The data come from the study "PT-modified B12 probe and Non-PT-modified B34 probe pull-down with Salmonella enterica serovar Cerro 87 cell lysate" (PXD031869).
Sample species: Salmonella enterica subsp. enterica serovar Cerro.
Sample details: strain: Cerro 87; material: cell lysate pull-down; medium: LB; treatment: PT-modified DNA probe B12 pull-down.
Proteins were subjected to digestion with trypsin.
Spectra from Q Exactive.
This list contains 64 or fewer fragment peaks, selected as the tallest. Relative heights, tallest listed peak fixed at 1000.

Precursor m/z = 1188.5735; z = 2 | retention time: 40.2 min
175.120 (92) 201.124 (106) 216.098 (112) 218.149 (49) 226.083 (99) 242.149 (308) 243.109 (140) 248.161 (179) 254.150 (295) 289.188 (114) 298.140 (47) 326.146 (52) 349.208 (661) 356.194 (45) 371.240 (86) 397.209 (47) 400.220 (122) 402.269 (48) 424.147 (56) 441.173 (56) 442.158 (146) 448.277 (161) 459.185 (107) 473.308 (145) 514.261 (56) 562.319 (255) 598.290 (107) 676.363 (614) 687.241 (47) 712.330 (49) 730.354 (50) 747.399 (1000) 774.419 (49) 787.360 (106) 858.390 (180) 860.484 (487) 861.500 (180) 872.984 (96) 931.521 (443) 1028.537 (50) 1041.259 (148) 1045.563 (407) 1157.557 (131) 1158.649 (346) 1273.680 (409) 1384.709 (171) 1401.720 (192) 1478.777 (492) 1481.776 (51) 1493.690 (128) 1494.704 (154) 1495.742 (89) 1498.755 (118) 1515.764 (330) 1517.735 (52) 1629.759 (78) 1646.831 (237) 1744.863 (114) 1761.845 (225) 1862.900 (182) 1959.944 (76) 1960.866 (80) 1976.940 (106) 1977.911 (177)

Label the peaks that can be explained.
{"y2": 248.161, "y3": 349.208, "y4": 448.277, "y5": 562.319, "y6": 676.363, "y7": 747.399, "y8": 860.484, "y9": 931.521, "y10": 1045.563, "y11": 1158.649, "y12": 1273.680, "y14": 1515.764, "y15": 1646.831, "y16": 1761.845, "y17": 1862.900, "y18": 1976.940, "b4": 400.220, "b5": 514.261, "b15": 1629.759, "y10-NH3": 1028.537, "y13-NH3": 1384.709, "y14-NH3": 1498.755, "b3-H2O": 254.150, "b7-H2O": 712.330, "internal SI": 201.124, "internal NT": 216.098, "internal IQ": 242.149, "internal QN": 243.109, "internal IQN": 356.194, "internal QNTD": 459.185}

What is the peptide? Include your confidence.
1. ASIQNTDMNQDLNALANNVTTK 99%

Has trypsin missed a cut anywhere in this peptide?
No, none.